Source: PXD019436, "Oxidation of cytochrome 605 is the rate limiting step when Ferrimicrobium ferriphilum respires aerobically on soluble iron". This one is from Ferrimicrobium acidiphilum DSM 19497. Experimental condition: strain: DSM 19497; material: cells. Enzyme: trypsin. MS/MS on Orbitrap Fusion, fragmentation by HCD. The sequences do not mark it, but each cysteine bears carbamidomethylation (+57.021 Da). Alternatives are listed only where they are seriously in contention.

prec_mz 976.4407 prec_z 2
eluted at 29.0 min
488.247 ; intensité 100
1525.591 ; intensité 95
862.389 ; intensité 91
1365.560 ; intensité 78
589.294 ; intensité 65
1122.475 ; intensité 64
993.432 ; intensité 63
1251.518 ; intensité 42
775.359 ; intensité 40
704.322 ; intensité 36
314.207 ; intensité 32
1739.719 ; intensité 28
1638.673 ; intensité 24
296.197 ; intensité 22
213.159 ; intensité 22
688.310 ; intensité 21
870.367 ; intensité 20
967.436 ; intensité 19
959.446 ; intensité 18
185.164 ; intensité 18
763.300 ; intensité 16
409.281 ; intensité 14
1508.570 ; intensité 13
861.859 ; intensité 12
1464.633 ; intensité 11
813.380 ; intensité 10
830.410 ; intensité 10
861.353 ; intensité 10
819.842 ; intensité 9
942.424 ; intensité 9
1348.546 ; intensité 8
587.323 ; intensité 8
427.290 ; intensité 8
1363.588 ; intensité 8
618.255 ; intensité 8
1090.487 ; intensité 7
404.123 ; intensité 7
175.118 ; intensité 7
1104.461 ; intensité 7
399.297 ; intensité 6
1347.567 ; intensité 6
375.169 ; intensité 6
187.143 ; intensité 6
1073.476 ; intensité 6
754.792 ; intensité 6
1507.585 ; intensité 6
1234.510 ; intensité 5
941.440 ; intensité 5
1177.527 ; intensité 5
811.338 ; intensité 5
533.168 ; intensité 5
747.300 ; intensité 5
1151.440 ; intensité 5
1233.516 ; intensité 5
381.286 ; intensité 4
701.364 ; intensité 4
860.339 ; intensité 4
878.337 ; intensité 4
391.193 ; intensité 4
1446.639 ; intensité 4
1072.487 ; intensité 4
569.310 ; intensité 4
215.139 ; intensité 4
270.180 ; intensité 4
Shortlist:
- LVTLCNEEMSADTPSER: confident, 99%
Mods: only the fixed ones
Molecular formula: C78H130N22O32S2
Precursor mass error: +0.3 ppm
Intensity explained: 93%
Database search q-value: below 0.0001
Protein: Uncharacterized protein (FEAC_02540, A0A0D8FYU5)
Protein's organism: Ferrimicrobium acidiphilum
Annotated peaks:
| m/z | ion |
|---|---|
| 488.25 | y4 |
| 1525.59 | y13 |
| 862.39 | y8 |
| 1365.56 | y12 |
| 589.29 | y5 |
| 1122.48 | y10 |
| 993.43 | y9 |
| 1251.52 | y11 |
| 775.36 | y7 |
| 704.32 | y6 |
| 314.21 | b3 |
| 1739.72 | y15 |
| 1638.67 | y14 |
| 296.20 | b3-H2O |
| 213.16 | b2 |
| 870.37 | y15++ |
| 967.44 | parent-H2O++ |
| 959.45 | b8 |
| 185.16 | a2 |
| 763.30 | y13++ |
| 409.28 | b4-H2O |
| 1508.57 | y13-NH3 |
| 861.86 | y15-NH3++ |
| 1464.63 | b13 |
| 813.38 | b7-NH3 |
| 830.41 | b7 |
| 861.35 | y15-H2O++ |
| 819.84 | y14++ |
| 942.42 | b8-NH3 |
| 587.32 | b5 |
| 427.29 | b4 |
| 1363.59 | b12 |
| 1090.49 | b9 |
| 404.12 | internal-CNE |
| 175.12 | y1 |
| 1104.46 | y10-H2O |
| 399.30 | a4 |
| 375.17 | internal-TLC |
| 187.14 | internal-TL-CO |
| 754.79 | y13-NH3++ |
| 1507.59 | y13-H2O |
| 1234.51 | y11-H2O iso1 |
| 941.44 | b8-H2O |
| 1177.53 | b10 |
| 533.17 | internal-CNEE |
| 1233.52 | y11-H2O |
| 701.36 | b6 |
| 391.19 | y3 |
| 1072.49 | b9-H2O |
| 569.31 | b5-H2O |
| 215.14 | internal-TL |